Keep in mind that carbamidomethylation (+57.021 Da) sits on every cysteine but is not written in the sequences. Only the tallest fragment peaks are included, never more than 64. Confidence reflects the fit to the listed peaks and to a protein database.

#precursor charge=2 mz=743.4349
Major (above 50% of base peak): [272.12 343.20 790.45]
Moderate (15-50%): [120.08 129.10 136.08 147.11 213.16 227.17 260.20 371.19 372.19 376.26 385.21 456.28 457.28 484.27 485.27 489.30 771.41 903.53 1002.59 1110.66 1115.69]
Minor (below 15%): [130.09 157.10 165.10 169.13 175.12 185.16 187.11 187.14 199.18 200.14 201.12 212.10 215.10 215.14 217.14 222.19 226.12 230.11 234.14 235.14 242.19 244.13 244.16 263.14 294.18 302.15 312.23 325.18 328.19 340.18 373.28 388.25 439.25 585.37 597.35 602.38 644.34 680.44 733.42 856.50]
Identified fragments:
ion	m/z
a2	129.10
y1-NH3	130.09
y1	147.11
b2	157.10
internal VI-CO	185.16
internal DV-CO	187.11
internal IT-CO	187.14
internal TQ-H2O	212.10
internal VI	213.16
internal DV	215.10
internal IT	215.14
internal TQ	230.11
y2-H2O	242.19
a3	244.13
y2	260.20
b3	272.12
internal LGM	302.15
internal VIV	312.23
a4	343.20
b4	371.19
internal GDVI	385.21
y3	388.25
a5	456.28
b5	484.27
y4	489.30
y5	602.38
y6	733.42
y7	790.45
y8	903.53
y9	1002.59
Candidates, best first:
#1 VGDVIVLGMITQLK, probability 99%
Mods: none
Molecular formula: C67H120N16O19S
Protein: DNA polymerase epsilon subunit 2 (Pole2, O54956)
Observed mass: 1484.855 Da
Stretches of unproven order: V1-G2

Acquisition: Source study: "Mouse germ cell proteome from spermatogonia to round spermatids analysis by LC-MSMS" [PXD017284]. Sample species: Mus musculus. Lysis in urea/thiourea/SDS buffer, DTT reduction, IAM alkylation, trypsin digestion; high-pH reversed-phase fractionation into five fractions; Ultimate 3000 nanoLC with Q Exactive HF data-dependent MS/MS. Sample conditions: material: male germ cells; fraction: fraction 5. Proteins were cut into peptides with trypsin. Instrument = Q Exactive HF; fragmentation = HCD.